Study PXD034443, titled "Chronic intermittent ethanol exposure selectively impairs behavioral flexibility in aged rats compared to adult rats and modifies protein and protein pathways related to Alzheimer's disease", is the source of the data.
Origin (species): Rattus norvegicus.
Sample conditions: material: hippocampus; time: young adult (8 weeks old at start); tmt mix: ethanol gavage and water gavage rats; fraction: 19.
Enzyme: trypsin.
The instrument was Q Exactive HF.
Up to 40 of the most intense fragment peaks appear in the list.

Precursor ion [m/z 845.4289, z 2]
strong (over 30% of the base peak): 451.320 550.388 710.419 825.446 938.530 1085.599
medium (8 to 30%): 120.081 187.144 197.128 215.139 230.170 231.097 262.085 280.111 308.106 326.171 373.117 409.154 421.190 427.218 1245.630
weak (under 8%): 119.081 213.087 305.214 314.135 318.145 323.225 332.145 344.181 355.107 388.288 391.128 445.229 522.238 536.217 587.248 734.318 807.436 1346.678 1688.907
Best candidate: LTETC[+57.0215]FLDC[+57.0215]VK[+304.2071] - 99%
Molecular formula: C67[13C]7H121N15[15N]2O23S2 | Monoisotopic mass: 1688.8438 Da | Precursor error: -0.3 ppm | Intensity explained: 94% | Cleavages seen: 9 of 10 | Protein: Mitochondrial import inner membrane translocase subunit Tim9 (Timm9, Q9WV97) | Organism: Rattus norvegicus
Peak annotations: 120.081 (immonium F); 187.144 (a2); 197.128 (b2-H2O); 213.087 (int. TE-H2O); 215.139 (b2); 231.097 (int. TE); 262.085 (int. TC[+57.0215]); 280.111 (int. C[+57.0215]F-CO); 305.214 (cleaved tag); 308.106 (int. C[+57.0215]F); 314.135 (int. TET-H2O); 326.171 (b3-H2O); 332.145 (int. TET); 344.181 (b3); 373.117 (int. ETC[+57.0215]-H2O); 391.128 (int. ETC[+57.0215]); 409.154 (int. TC[+57.0215]F); 421.190 (int. C[+57.0215]FL); 427.218 (b4-H2O); 445.229 (b4); 451.320 (y1); 522.238 (int. TC[+57.0215]FL); 536.217 (int. C[+57.0215]FLD); 550.388 (y2); 587.248 (b5-H2O); 710.419 (y3); 734.318 (b6-H2O); 807.436 (y4-H2O); 825.446 (y4); 938.530 (y5); 1085.599 (y6); 1245.630 (y7); 1346.678 (y8)